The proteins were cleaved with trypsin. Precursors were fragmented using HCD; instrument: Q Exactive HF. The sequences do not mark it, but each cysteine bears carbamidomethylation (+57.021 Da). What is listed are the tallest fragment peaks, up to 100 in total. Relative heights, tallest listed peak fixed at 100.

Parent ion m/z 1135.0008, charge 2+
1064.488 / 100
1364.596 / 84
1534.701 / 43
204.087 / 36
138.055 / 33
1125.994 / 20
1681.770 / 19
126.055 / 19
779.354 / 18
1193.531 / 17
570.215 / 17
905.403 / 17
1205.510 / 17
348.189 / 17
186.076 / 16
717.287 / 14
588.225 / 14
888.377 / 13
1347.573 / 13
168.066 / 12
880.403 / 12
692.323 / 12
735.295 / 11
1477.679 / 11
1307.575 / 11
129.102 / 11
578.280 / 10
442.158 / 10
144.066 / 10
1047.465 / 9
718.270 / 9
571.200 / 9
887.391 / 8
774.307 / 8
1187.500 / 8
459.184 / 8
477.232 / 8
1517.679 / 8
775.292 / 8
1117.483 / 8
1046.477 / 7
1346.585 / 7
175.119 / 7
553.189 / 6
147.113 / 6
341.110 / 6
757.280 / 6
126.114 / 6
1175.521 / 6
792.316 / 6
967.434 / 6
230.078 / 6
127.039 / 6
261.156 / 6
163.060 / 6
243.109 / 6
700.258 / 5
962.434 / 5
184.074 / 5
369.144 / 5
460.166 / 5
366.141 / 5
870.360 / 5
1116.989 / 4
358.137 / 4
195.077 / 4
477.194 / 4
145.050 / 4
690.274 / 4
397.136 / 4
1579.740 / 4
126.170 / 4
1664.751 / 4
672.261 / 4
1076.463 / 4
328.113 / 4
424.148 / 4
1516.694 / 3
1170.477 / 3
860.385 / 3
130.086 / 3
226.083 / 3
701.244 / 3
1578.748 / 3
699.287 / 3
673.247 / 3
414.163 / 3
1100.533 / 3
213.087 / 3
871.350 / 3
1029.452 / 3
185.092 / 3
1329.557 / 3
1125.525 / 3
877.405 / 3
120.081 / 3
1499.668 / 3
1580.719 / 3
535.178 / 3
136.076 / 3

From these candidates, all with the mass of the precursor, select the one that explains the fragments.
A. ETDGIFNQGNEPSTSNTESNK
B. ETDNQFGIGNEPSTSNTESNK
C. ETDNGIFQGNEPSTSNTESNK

B, that is, ETDNQFGIGNEPSTSNTESNK. Count the b and y ions that match: 17 for A, 23 for B and 18 for C.

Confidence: 99%
Peak identities:
- y10, 1064.488
- y13, 1364.596
- y15, 1534.701
- parent-H2O++, 1125.994
- y16, 1681.770
- y7, 779.354
- y11, 1193.531
- b5-H2O, 570.215
- b8, 905.403
- b11, 1205.510
- y3, 348.189
- b6-H2O, 717.287
- b5, 588.225
- b8-NH3, 888.377
- y13-NH3, 1347.573
- y8, 880.403
- y6, 692.323
- b6, 735.295
- y14, 1477.679
- y12, 1307.575
- y1-H2O, 129.102
- y5, 578.280
- b4-H2O, 442.158
- y10-NH3, 1047.465
- b6-NH3, 718.270
- b5-NH3, 571.200
- b8-H2O, 887.391
- b7-H2O, 774.307
- b11-H2O, 1187.500
- int TDNQ, 459.184
- y4, 477.232
- y15-NH3, 1517.679
- b7-NH3, 775.292
- y10-H2O, 1046.477
- y13-H2O, 1346.585
- y1, 147.113
- y11-H2O, 1175.521
- b7, 792.316
- y9, 967.434
- int DN, 230.078
- y2, 261.156
- int NQ, 243.109
- b4, 460.166
- int DNQ, 358.137
- y16-NH3, 1664.751
- b10, 1076.463
- b3-H2O, 328.113
- y15-H2O, 1516.694
- y1-NH3, 130.086
- b2-H2O, 213.087
- int PS, 185.092
- a8, 877.405
- imm. F, 120.081